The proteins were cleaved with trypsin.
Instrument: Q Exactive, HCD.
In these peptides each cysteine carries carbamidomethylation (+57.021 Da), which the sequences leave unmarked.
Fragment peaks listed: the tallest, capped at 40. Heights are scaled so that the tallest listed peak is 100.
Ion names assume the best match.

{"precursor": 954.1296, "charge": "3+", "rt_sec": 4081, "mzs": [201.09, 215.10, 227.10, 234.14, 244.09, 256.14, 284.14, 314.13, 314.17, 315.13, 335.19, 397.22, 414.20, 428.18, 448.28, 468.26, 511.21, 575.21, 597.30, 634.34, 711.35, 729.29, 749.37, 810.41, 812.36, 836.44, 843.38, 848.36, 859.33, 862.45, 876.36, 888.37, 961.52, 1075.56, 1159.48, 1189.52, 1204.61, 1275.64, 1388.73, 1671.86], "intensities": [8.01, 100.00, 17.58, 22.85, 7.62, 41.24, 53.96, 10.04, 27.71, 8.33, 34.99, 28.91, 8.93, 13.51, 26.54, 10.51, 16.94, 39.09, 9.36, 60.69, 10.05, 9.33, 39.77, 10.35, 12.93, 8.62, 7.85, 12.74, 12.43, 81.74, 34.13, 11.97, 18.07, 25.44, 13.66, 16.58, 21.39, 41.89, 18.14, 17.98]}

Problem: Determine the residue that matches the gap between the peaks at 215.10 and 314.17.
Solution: Gap 99.07: valine (V), residue mass 99.07.

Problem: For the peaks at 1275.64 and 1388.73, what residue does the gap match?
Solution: The gap comes to 113.09. The residue that fits is leucine or isoleucine (L/I), residue mass 113.08.

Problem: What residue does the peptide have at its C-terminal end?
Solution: K, that is, lysine.

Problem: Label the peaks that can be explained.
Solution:
m/z 234.14: y2+
m/z 335.19: y3+
m/z 448.28: y4+
m/z 634.34: y6+
m/z 749.37: y7+
m/z 862.45: y8+
m/z 961.52: y9+
m/z 1075.56: y10+
m/z 1204.61: y11+
m/z 1275.64: y12+
m/z 1388.73: y13+
m/z 1671.86: y15+
m/z 836.44: y15++
m/z 215.10: b2+
m/z 314.17: b3+
m/z 888.37: b8+
m/z 1189.52: b11+
m/z 201.09: internal AE
m/z 227.10: internal PE
m/z 244.09: internal EN
m/z 256.14: internal PW-CO
m/z 284.14: internal PW
m/z 314.13: internal PES
m/z 315.13: internal AEN
m/z 397.22: internal PWL
m/z 414.20: internal AENV
m/z 428.18: internal PESN
m/z 468.26: internal PWLA
m/z 575.21: internal PESNM[Oxidation]
m/z 597.30: internal PWLAE
m/z 711.35: internal PWLAEN

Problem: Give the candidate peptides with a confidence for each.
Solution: DVVPESNM[Oxidation]PGFPWLAENVLDGELTSK, very high

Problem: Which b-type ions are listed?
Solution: b2, b3, b8 and b11.

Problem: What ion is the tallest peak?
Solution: m/z 215.10 represents b2+, namely the first 2 residues (DV), charge 1+.